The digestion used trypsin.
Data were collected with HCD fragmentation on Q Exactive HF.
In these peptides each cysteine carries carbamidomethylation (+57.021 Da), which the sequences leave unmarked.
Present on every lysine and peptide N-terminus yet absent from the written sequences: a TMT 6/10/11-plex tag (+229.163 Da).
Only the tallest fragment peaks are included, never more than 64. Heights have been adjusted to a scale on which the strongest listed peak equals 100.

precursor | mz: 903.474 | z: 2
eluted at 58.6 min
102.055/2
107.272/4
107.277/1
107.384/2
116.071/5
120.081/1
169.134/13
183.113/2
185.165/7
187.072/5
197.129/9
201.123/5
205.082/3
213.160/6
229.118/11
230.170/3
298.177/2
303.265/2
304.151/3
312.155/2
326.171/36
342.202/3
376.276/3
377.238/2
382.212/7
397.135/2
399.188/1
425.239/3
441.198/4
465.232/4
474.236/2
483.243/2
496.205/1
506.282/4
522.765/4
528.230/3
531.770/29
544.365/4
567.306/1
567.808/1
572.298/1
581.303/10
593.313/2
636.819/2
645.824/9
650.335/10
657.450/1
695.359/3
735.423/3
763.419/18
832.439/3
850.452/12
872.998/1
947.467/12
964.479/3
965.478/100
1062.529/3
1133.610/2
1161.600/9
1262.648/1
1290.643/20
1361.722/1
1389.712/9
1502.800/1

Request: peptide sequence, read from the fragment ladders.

Precursor: m/z 903.474; charge: 2+; neutral mass: 1804.933 Da.

Start at 1.007 (a proton) and follow the b series from the N-terminus:
b1 377.238: +376.231 = F with the terminal +229.16
b2 506.282: +129.044 = E
b3 593.313: +87.031 = S
b4 650.335: +57.022 = G
b5 763.419: +113.084 = L/I
b6 850.452: +87.033 = S
b7 965.478: +115.026 = D
b8 1062.529: +97.051 = P
b9 1161.600: +99.071 = V
b10 1290.643: +129.043 = E
b11 1389.712: +99.069 = V
b12 1502.800: +113.088 = L/I
From the final b ion to the full peptide (MH+, water subtracted): 285.13 = a gap that fits E + R, or V + W (order open)

So far the sequence reads FESGLSDPVEVL(285.13 Da), with masses in place of the unread parts. L is written for L/I.

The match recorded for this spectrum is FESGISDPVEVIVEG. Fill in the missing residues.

Gap 285.13 -> VEG (285.132)
Total: 1804.930 Da calculated, 1804.933 Da from the precursor.

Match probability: 99%
Interpreted peaks:
  965.48 b_7
  326.17 PVE internal
  1290.64 b_10
  763.42 b_5
  169.13 PV-CO internal
  850.45 b_6
  947.47 b_7-H2O
  229.12 VE internal
  650.34 b_4
  197.13 PV internal
  1161.60 b_9
  1389.71 b_11
  185.17 VI-CO internal
  213.16 VI internal
  187.07 y_2-H2O
  201.12 IS internal
  441.20 DPVE internal
  506.28 b_2
  425.24 PVEV internal
  304.15 y_3
  205.08 y_2
  230.17 cleaved tag
  1062.53 b_8
  735.42 a_5
  832.44 b_6-H2O
  342.20 EVI internal
  593.31 b_3
  102.06 imm(E)
  183.11 IS-H2O internal
  312.16 DPV internal
  377.24 b_1
  1133.61 a_9
  120.08 imm(F)
  1361.72 a_11
  1262.65 a_10
  1502.80 b_12
  399.19 SDPV internal